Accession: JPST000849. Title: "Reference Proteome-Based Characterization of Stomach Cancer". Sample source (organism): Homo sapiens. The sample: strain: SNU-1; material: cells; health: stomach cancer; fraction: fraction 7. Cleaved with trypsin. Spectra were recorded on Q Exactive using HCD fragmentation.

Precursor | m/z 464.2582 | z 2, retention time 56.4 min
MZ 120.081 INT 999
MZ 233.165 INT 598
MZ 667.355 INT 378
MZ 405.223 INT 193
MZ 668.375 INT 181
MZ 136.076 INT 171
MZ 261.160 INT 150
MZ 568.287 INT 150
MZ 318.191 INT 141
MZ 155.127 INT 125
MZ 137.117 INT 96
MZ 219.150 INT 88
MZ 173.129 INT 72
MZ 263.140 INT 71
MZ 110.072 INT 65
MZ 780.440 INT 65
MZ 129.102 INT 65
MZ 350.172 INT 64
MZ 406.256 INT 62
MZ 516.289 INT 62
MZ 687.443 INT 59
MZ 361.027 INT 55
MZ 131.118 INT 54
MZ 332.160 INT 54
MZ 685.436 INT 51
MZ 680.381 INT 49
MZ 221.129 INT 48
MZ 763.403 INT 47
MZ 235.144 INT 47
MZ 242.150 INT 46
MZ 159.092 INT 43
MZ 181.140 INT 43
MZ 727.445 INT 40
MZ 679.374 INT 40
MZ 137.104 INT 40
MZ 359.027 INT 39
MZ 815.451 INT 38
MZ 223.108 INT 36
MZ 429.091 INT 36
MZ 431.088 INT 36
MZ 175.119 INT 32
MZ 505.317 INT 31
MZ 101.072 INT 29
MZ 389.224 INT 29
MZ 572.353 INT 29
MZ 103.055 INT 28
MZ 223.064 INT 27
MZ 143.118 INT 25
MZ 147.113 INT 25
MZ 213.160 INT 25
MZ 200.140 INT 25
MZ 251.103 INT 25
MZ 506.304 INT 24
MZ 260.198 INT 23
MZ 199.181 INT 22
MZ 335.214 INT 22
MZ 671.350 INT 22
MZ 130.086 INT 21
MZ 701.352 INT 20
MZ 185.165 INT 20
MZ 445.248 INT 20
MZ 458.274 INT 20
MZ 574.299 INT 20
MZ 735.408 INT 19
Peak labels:
120.081 → F immonium
136.076 → Y immonium
137.117 → y1-H2O
155.127 → y1
185.165 → internal IV-CO
213.160 → internal IV
223.108 → internal YS-CO
233.165 → a2
235.144 → internal VY-CO
251.103 → internal YS
261.160 → b2
263.140 → internal VY
318.191 → y2
332.160 → internal VYS-H2O
350.172 → internal VYS
405.223 → y3
568.287 → y4
667.355 → y5
780.440 → y6
Matches:
1. FIVYSYK[Label:13C(6)15N(2)] (confidence 99%)
Molecular formula: C41[13C]6H66N6[15N]2O11
Precursor mass error: +2.7 ppm
Intensity explained: 65%
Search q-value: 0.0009
Protein: Glia maturation factor beta (GMFB, P60983)
Residues: 68-74
Species: Homo sapiens
Neutral mass: 926.502 Da
Stretches of unproven order: none